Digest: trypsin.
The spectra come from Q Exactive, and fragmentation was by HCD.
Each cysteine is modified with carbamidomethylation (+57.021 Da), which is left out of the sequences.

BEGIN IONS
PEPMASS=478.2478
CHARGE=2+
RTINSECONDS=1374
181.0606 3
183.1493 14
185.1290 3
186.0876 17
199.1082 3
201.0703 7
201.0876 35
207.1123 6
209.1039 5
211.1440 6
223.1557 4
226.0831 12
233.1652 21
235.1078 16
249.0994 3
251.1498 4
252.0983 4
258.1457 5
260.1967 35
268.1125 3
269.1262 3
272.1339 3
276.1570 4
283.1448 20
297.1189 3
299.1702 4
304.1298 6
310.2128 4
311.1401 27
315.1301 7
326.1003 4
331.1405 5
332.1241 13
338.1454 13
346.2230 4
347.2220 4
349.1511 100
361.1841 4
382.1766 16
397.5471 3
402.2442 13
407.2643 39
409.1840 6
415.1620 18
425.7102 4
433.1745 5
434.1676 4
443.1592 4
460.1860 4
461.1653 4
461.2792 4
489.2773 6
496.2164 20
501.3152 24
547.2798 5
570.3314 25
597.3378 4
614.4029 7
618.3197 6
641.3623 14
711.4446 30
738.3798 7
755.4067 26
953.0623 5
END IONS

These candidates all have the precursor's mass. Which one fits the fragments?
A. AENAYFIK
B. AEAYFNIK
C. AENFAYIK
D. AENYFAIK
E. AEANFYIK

AENAYFIK, candidate A.

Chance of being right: 99%
Assigned peaks: [(201.09, "b2"), (260.20, "y2"), (297.12, "b3-H2O"), (315.13, "b3"), (349.15, "internal NAY"), (382.18, "internal AYF"), (407.26, "y3"), (496.22, "internal NAYF"), (570.33, "y4"), (641.36, "y5"), (738.38, "y6-NH3"), (755.41, "y6")]